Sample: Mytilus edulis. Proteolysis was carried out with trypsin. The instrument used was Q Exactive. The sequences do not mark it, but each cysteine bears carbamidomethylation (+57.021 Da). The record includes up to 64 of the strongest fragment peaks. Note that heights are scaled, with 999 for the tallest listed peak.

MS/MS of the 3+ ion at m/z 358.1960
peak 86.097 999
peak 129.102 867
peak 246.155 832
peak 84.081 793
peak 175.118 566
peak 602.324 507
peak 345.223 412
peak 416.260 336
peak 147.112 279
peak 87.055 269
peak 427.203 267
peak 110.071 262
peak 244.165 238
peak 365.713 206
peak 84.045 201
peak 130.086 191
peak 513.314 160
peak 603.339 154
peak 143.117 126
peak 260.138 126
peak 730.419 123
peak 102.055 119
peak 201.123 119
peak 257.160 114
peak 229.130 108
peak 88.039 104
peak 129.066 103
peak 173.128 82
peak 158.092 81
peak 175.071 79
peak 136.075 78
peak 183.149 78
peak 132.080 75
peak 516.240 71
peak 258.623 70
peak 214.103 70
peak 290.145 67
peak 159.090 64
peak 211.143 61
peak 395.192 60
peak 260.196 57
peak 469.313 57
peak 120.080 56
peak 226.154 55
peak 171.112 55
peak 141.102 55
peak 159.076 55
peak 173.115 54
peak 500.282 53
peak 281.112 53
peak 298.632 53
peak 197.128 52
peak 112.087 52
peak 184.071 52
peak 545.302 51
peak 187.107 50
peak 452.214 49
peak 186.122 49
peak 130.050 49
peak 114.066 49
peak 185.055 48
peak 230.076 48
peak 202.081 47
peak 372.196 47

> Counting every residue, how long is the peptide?
Length: 10 residues.

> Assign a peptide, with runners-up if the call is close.
NDIKGEAVAR (very high, 99%)

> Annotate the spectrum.
84.045 E-H2O immonium; 84.081 K-NH3 immonium; 86.097 L/I immonium; 87.055 a1; 88.039 D immonium; 102.055 E immonium; 112.087 R-NH3 immonium; 143.117 internal-AV-CO; 158.092 y1-NH3; 171.112 internal-AV; 173.115 y3++; 175.118 y1; 186.122 internal-KG; 202.081 a2; 229.130 y2-NH3; 230.076 b2; 246.155 y2; 345.223 y3; 365.713 y7++; 416.260 y4; 545.302 y5; 602.324 y6; 730.419 y7

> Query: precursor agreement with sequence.
The deviation from the calculated m/z of 358.1964 is -1.0 ppm.

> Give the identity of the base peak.
m/z 86.097 represents L/I immonium, namely the immonium ion of leucine or isoleucine.